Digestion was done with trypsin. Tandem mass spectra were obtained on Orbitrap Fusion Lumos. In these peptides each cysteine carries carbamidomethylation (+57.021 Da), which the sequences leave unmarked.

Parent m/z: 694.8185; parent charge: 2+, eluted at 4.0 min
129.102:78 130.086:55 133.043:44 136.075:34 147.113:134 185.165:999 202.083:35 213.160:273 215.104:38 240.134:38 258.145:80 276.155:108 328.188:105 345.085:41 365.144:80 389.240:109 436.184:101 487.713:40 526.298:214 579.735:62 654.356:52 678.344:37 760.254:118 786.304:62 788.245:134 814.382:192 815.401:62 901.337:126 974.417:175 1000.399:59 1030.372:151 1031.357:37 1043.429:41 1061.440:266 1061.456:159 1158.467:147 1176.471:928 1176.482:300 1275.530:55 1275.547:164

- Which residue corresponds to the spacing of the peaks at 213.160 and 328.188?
  Difference 115.028, in line with aspartate (D) (residue mass 115.027).

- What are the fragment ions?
  a2 (185.165), y9 (1176.482), b2 (213.160), y4 (526.298), y6 (814.382), y7 (974.417), y10 (1275.547), y8 (1061.456), y9-H2O (1158.467), y1 (147.113), y3 (389.240), y2 (276.155), b3 (328.188), y2-H2O (258.145), y1-H2O (129.102), y9-H2O^2+ (579.735), b8 (1000.399), y1-NH3 (130.086), y5 (654.356), imm C(cam) (133.043), y8-H2O (1043.429), y7^2+ (487.713), int. VD (215.104)

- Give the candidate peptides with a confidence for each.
  LVDSCCQHLEK 0.99